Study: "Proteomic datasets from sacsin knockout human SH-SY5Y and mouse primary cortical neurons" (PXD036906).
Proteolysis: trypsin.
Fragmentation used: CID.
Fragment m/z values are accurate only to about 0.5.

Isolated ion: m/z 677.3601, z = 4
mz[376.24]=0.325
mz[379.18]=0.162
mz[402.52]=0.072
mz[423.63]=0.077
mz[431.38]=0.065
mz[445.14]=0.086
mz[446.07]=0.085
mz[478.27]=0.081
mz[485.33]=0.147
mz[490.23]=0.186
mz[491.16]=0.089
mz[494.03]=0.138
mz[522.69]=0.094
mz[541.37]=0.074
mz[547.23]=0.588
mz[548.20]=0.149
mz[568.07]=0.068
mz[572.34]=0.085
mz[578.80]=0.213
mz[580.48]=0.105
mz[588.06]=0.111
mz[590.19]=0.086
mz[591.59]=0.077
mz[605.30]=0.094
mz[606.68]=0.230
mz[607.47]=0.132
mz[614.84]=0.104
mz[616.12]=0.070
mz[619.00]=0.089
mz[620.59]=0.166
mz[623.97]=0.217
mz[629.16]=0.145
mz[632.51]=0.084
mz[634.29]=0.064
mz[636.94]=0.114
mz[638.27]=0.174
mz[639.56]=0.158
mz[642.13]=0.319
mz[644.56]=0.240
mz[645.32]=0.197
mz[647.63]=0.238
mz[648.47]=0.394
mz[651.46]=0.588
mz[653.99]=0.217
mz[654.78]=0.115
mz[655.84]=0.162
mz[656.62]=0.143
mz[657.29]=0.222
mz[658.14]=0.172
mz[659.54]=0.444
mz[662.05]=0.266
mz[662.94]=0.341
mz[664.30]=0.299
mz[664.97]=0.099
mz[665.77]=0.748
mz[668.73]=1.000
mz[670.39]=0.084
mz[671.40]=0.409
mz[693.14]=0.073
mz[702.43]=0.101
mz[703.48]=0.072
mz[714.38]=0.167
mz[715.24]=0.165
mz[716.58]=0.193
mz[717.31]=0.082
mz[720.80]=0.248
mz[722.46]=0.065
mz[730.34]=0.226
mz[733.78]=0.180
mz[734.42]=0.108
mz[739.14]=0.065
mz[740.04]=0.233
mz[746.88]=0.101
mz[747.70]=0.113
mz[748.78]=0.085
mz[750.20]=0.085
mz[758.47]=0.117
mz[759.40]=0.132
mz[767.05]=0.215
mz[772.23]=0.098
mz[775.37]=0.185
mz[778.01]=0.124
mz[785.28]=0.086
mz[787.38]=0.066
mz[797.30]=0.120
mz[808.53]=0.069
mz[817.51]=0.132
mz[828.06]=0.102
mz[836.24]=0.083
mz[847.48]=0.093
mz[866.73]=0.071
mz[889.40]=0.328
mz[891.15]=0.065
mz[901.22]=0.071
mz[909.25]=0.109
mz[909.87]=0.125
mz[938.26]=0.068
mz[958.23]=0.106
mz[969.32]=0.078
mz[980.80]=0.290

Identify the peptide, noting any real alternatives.
[+229.1629]-TFPTVNPSTGEVIC[+57.0215]QVAEGNK[+229.1629]
Certainty: 99%

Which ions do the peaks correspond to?
ion	m/z
y(1)	376.24
y(6)^2	423.63
b(2)	478.27
y(2)	490.23
y(3)	547.23
y(3) M+1	548.20
b(12)^2 or y(5)-NH3	730.34
y(12)^2	767.05
b(5)	775.37
y(13)^2	817.51
b(6)	889.40

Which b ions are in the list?
b2, b5 and b6.

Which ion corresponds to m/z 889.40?
The ion b(6) gives the peak at m/z 889.40; it corresponds to the first 6 residues (TFPTVN), charge 1+.